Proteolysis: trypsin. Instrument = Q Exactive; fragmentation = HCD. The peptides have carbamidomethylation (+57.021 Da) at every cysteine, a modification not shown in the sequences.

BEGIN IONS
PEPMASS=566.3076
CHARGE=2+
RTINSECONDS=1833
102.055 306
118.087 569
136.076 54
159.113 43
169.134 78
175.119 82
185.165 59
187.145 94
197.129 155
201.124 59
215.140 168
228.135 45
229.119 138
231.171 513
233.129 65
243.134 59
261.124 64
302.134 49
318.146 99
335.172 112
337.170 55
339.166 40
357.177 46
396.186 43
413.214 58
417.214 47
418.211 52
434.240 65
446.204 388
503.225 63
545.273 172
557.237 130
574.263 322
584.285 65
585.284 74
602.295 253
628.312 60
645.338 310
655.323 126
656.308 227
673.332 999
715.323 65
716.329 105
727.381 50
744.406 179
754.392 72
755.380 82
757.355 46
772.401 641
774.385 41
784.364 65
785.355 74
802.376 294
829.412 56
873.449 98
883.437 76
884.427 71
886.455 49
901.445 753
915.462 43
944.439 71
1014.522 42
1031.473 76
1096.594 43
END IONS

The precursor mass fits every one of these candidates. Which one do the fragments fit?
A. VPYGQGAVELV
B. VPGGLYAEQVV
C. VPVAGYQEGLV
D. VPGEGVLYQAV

A.

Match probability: 0.95
Fragment ions: imm. E (102.055), y1 (118.087), imm. Y (136.076), a2 (169.134), b2 (197.129), internal-VE-CO (201.124), internal-EL-CO (215.140), internal-GAV (228.135), internal-VE (229.119), y2 (231.171), internal-PY-CO (233.129), internal-EL (243.134), internal-PY (261.124), internal-PYG (318.146), internal-GAVE (357.177), b4 (417.214), internal-PYGQ (446.204), internal-PYGQG (503.225), b5 (545.273), internal-PYGQGA (574.263), b6-H2O (584.285), b6 (602.295), a7 (645.338), b7-H2O (655.323), b7-NH3 (656.308), b7 (673.332), a8 (744.406), b8-H2O (754.392), b8-NH3 (755.380), b8 (772.401), a9 (873.449), b9-H2O (883.437), b9 (901.445), b10 (1014.522)